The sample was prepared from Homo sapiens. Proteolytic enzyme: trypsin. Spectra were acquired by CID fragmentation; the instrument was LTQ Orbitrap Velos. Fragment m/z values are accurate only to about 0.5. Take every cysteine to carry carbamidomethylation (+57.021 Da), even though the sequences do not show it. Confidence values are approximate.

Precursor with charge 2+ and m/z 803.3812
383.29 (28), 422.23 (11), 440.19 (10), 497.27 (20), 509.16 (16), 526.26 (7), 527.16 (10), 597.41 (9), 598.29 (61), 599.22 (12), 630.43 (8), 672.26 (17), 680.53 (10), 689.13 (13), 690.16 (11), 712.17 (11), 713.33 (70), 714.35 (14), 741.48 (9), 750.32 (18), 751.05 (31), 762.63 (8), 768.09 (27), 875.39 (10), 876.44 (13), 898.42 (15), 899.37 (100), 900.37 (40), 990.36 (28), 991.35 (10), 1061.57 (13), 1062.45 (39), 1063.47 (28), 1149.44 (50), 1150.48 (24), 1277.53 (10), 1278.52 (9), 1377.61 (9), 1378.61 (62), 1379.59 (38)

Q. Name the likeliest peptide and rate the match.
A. QVTQSYWDTNPTR[+10.0083]
P(correct): 0.99

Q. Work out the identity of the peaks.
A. 383.29 = y3+, 440.19 = b4-NH3+, 497.27 = y4+, 526.26 = b5-H2O+, 527.16 = b5-NH3+, 598.29 = y5+, 599.22 = y5+ isotope, 630.43 = y10-H2O++, 713.33 = y6+, 714.35 = y6+ isotope, 875.39 = b7-H2O+, 876.44 = b7-NH3+, 899.37 = y7+, 900.37 = y7+ isotope, 990.36 = b8-H2O+, 1062.45 = y8+, 1063.47 = y8+ isotope, 1149.44 = y9+, 1150.48 = y9+ isotope, 1277.53 = y10+, 1278.52 = y10+ isotope, 1378.61 = y11+, 1379.59 = y11+ isotope

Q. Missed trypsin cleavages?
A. None.